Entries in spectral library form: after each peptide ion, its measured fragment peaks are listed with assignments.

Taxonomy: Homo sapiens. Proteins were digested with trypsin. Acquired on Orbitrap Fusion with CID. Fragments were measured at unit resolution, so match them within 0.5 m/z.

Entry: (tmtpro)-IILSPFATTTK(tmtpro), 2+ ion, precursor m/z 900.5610
418.3 / 39 b1
474.4 / 22
530.7 / 19
531.3 / 32 b2
644.5 / 36 b3
731.6 / 43 b4
754.5 / 18 y4
761.6 / 29
860.7 / 15
887.7 / 19
889.1 / 15
890.0 / 15
947.7 / 19 a6
975.7 / 21 b6
988.6 / 19
1028.0 / 39
1029.9 / 14
1045.2 / 16
1047.0 / 67
1048.6 / 18
1053.2 / 14
1069.8 / 64 y7
1070.6 / 19 y7 M+1
1076.1 / 72
1076.9 / 14
1081.4 / 16
1085.9 / 16
1086.9 / 95
1100.3 / 15
1103.4 / 14
1109.9 / 100
1132.6 / 17
1147.5 / 56
1156.7 / 44 y8
1185.2 / 20
1200.8 / 27
1269.9 / 21 y9
1382.9 / 43 y10
1643.1 / 16
1646.2 / 18
Confidence: 99%